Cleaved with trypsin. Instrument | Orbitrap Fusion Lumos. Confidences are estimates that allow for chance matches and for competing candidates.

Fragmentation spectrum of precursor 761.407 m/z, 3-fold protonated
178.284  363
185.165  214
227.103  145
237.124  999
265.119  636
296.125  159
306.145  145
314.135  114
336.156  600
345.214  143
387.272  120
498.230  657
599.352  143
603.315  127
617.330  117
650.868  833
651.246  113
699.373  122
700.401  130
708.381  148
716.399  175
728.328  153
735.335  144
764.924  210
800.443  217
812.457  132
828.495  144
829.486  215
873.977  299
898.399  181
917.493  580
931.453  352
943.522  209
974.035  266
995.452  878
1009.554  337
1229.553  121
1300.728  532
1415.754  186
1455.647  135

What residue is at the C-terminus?
Residue: arginine (R).

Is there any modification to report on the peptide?
No, there is none to report.

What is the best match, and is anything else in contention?
TYALSFALDPFLDKTPDVIR - 0.99

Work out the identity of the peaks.
ion	m/z
a2	237.124
b2	265.119
int(TPD-H2O)	296.125
int(SFA)	306.145
int(TPD)	314.135
b3	336.156
y3	387.272
y5	599.352
y11²⁺	650.868
y12-H2O²⁺	699.373
y6	700.401
y12²⁺	708.381
y13²⁺	764.924
y14²⁺	800.443
y7	828.495
y15²⁺	873.977
y16²⁺	917.493
y8	943.522
y17²⁺	974.035
y18²⁺	1009.554
y11	1300.728
y12	1415.754